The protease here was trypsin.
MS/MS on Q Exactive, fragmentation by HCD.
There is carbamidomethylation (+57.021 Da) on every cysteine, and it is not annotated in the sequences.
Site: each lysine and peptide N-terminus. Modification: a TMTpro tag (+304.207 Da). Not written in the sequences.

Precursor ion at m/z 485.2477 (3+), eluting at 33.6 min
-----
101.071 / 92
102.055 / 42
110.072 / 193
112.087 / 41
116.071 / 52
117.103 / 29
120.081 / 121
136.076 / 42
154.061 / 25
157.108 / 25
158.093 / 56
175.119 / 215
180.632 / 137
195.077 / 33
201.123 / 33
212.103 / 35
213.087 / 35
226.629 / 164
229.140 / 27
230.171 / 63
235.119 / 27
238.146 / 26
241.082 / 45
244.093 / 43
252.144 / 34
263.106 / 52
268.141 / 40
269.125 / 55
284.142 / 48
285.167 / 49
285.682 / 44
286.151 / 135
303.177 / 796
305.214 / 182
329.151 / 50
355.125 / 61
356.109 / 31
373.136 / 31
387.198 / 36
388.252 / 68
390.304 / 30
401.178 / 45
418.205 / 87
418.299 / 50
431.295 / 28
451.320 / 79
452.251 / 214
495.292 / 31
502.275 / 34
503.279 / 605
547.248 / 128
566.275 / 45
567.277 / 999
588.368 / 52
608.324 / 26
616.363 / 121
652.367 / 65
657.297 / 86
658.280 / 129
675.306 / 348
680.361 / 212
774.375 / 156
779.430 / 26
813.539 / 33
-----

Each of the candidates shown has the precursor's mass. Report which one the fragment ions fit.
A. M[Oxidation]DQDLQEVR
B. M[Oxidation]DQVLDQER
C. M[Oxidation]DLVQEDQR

C fits best.

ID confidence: near certain
Labelled peaks:
  101.071 Imm-Q
  102.055 Imm-E
  112.087 Imm-R-NH3
  157.108 y1-H2O
  158.093 y1-NH3
  175.119 y1
  244.093 DQ internal
  285.167 y2-H2O
  286.151 y2-NH3
  303.177 y2
  305.214 cleaved tag
  329.151 y5-H2O++
  355.125 QED-H2O internal
  373.136 QED internal
  401.178 y3-NH3
  418.205 y3
  452.251 b1
  503.279 b2-CH4SO
  547.248 y4
  567.277 b2
  616.363 b3-CH4SO
  652.367 a3
  657.297 y5-H2O
  658.280 y5-NH3
  675.306 y5
  680.361 b3
  774.375 y6
  779.430 b4